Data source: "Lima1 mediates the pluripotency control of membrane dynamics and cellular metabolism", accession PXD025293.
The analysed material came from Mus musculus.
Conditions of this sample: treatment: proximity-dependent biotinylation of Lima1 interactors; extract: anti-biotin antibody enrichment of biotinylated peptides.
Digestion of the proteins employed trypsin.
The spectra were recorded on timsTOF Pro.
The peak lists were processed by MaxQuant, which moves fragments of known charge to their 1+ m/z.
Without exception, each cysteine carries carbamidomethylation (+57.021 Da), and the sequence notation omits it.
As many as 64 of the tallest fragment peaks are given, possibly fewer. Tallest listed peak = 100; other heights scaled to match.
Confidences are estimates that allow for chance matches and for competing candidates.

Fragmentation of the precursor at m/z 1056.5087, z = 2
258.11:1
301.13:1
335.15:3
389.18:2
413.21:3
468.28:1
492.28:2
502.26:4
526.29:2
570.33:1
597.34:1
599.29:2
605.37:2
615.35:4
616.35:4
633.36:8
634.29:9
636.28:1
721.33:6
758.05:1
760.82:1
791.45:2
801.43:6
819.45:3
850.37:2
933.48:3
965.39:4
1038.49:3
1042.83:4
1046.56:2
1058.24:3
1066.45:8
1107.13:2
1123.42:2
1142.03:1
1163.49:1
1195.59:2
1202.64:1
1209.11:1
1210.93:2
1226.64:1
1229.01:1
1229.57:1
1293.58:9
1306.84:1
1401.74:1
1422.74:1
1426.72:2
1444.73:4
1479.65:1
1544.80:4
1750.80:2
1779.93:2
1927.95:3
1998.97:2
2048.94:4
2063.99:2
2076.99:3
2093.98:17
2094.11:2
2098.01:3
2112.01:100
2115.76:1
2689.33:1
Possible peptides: {"FTLSALWNLTDESPTTCR": "confident, 99%"}
PTMs: only the fixed ones | Precursor mass error: +1.7 ppm | Intensity explained: 63% | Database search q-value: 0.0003 | Source protein: Protein zyg-11 homolog B (Zyg11b, Q3UFS0) | Organism: Mus musculus | Observed mass: 2111.003 Da | Residues whose order the peaks leave open: F1-L3, S4-L6, P14-T16, C17-R18
Fragment annotation: {"y2": 335.15, "b5-H2O": 502.26, "a6": 605.37, "b6-H2O": 615.35, "b6": 633.36, "y5": 634.29, "y6": 721.33, "b7-H2O": 801.43, "b7": 819.45, "y7": 850.37, "b8": 933.48, "y8": 965.39, "b9": 1046.56, "y9": 1066.45, "y11": 1293.58, "y12": 1479.65, "y15": 1750.80, "precursor": 2112.01}